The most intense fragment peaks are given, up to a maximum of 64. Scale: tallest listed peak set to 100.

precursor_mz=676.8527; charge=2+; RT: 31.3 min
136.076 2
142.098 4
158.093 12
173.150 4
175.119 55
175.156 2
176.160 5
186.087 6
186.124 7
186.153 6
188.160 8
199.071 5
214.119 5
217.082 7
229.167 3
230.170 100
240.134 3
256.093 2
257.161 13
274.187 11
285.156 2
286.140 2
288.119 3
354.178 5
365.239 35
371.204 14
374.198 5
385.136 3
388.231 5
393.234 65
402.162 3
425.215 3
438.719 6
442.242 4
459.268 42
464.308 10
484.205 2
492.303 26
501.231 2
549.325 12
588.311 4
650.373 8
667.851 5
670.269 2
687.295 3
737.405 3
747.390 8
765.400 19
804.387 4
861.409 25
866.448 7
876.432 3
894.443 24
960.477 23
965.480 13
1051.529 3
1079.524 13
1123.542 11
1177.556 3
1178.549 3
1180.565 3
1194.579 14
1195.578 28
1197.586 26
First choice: (+229.16)-YVGESEANVR
ID confidence: confident
Next best: none in contention
Mods: a TMT 6/10/11-plex tag on the N-terminus
Precursor neutral mass: 1351.691 Da
Order taken from the database: E4-S5
Peak assignments:
m/z 230.170: tag ion
m/z 393.234: b1
m/z 175.119: y1
m/z 459.268: y4
m/z 365.239: a1
m/z 492.303: b2
m/z 861.409: y8
m/z 894.443: b6
m/z 960.477: y9
m/z 765.400: b5
m/z 371.204: y3-NH3
m/z 1079.524: b8
m/z 257.161: y2-NH3
m/z 965.480: b7
m/z 549.325: b3
m/z 158.093: y1-NH3
m/z 274.187: y2
m/z 464.308: a2
m/z 747.390: b5-H2O
m/z 217.082: internal-ES
m/z 186.124: internal-NV-CO
m/z 866.448: a6
m/z 186.087: internal-AN
m/z 667.851: precursor-H2O^2+
m/z 199.071: internal-ES-H2O
m/z 388.231: y3
m/z 214.119: internal-NV
m/z 588.311: y5
m/z 442.242: y4-NH3
m/z 804.387: y7
m/z 288.119: internal-SEA
m/z 402.162: internal-SEAN
m/z 876.432: b6-H2O
m/z 737.405: a5
m/z 1051.529: a8
m/z 136.076: imm. Y
m/z 285.156: internal-ANV
m/z 286.140: internal-VGE

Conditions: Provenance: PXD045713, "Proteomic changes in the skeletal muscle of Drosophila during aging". The sample material stems from Drosophila melanogaster. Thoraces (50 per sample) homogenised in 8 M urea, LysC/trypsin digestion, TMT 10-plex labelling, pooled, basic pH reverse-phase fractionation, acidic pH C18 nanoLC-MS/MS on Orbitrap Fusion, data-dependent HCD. Sample conditions: run type: fraction series; strain: w1118; material: thorax (skeletal muscle), male; mixed conditions: age 1 week and 8 weeks; fraction: 4. The sample was digested using trypsin. MS instrument: Orbitrap Fusion | fragmentation: HCD.